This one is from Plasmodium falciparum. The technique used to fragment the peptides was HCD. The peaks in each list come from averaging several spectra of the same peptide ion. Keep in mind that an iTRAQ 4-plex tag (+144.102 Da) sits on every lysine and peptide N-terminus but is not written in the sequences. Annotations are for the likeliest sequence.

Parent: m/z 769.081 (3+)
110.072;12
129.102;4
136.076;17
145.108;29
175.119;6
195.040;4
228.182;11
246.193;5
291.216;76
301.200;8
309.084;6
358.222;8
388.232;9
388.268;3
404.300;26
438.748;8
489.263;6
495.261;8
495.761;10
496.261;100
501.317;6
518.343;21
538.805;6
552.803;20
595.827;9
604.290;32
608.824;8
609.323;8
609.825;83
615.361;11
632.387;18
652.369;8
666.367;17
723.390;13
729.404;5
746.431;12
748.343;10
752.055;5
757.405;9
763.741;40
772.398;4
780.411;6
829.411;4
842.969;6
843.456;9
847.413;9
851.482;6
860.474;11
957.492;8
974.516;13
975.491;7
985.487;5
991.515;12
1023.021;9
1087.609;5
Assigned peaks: 145.108 intact tag | 291.216 y(1) | 358.222 b(2) | 388.232 int. DK | 404.300 y(2) | 438.748 b(5)^2 | 489.263 b(3) | 496.261 b(6)^2 | 501.317 y(3)-NH3 | 518.343 y(3) | 552.803 b(7)^2 | 604.290 b(4) | 609.825 b(8)^2 | 615.361 y(4)-NH3 | 632.387 y(4) | 666.367 b(9)^2 | 723.390 b(10)^2 | 729.404 y(5)-NH3 | 746.431 y(5) | 780.411 b(11)^2 | 842.969 y(12)-NH3^2 | 851.482 y(12)^2 | 860.474 y(6) | 957.492 y(7)-NH3 | 974.516 y(7) | 991.515 b(6) | 1023.021 y(15)-NH3^2 | 1087.609 y(8)
Best match: VNMDKDINLNNNNNIK
Estimated probability: 0.99
Close rivals: none close
Formula: C88[13C]9H165N28[15N]3O31S | Theoretical neutral mass: 2304.2221 Da | Matched intensity: 71% | Bonds covered: 14 of 15